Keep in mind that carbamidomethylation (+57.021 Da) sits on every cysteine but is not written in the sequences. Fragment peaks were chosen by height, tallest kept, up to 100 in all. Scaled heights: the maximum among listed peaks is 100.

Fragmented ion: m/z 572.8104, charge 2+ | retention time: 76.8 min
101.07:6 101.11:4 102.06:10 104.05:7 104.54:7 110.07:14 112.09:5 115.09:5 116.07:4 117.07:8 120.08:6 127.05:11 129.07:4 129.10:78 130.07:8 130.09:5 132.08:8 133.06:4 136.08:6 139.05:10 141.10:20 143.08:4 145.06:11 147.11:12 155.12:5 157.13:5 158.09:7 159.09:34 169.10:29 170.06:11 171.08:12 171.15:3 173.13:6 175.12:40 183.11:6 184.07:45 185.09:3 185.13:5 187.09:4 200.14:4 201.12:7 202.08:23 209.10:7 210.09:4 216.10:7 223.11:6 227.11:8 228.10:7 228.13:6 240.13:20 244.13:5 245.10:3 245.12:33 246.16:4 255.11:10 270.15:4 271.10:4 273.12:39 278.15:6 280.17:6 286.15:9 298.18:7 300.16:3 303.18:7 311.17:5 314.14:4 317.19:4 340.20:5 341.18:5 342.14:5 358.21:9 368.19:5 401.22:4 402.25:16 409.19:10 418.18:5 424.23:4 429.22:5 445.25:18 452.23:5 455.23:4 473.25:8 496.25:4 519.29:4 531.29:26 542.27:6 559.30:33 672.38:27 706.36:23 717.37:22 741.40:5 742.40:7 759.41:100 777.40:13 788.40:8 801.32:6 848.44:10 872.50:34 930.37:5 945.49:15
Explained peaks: 112.09 -> immonium R-NH3, 117.07 -> a2+, 127.05 -> b2-H2O+, 145.06 -> b2+, 158.09 -> y1-NH3+, 175.12 -> y1+, 184.07 -> b3-H2O+, 202.08 -> b3+, 216.10 -> int SGA, 245.12 -> a4+, 246.16 -> y2+, 255.11 -> b4-H2O+, 273.12 -> b4+, 300.16 -> y3-NH3+, 314.14 -> int NGAA, 317.19 -> y3+, 368.19 -> b5-H2O+, 445.25 -> y5+, 455.23 -> b6-H2O+, 542.27 -> y6-NH3+, 559.30 -> y6+, 672.38 -> y7+, 741.40 -> y8-H2O+, 759.41 -> y8+, 872.50 -> y9+
Peptide call: GSGAISLNGAAAR
Confidence in the match: highly likely
Competing matches: none in contention
Mods: none
Precursor error: +5.8 ppm
Cleavages seen: 10 of 12
Organism: Bordetella bronchiseptica
Probably mixed in: KAPAAPSIMMK, 2+, precursor 572.81. Ions: 147.11 -> y1+, 200.14 -> b2+, 278.15 -> y2+, 409.19 -> y3+, 706.36 -> y6+, 777.40 -> y7+, 848.44 -> y8+, 945.49 -> y9+

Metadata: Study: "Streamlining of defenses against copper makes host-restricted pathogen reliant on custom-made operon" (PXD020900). Derived from Bordetella bronchiseptica. Recorded for this sample: material: cells; medium: Stainer-Scholte medium. Digestion: trypsin. The instrument was Q Exactive.